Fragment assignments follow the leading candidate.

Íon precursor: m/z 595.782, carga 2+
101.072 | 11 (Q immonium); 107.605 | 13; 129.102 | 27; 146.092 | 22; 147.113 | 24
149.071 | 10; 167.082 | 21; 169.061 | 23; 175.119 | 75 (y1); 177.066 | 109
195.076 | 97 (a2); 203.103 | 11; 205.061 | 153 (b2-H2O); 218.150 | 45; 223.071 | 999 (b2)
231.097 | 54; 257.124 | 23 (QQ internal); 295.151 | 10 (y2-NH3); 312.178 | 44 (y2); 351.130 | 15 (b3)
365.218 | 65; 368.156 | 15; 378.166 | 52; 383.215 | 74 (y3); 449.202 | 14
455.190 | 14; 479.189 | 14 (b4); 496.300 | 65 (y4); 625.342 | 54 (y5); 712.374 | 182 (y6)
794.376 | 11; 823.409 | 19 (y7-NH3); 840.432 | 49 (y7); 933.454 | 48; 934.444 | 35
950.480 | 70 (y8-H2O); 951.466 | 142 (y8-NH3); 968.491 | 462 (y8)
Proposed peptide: EAQQSEIAHR, carrying a sodium ion in place of a proton (+21.982 Da) at an undetermined site
Estimated confidence: 90%
Alternative assignments: none
Observed mass: 1189.549 Da

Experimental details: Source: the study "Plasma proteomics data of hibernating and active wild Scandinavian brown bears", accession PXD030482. Source organism: Ursus arctos arctos. Proteins were digested with trypsin. The mass spectrometer used was Q Exactive HF, with HCD as the fragmentation method.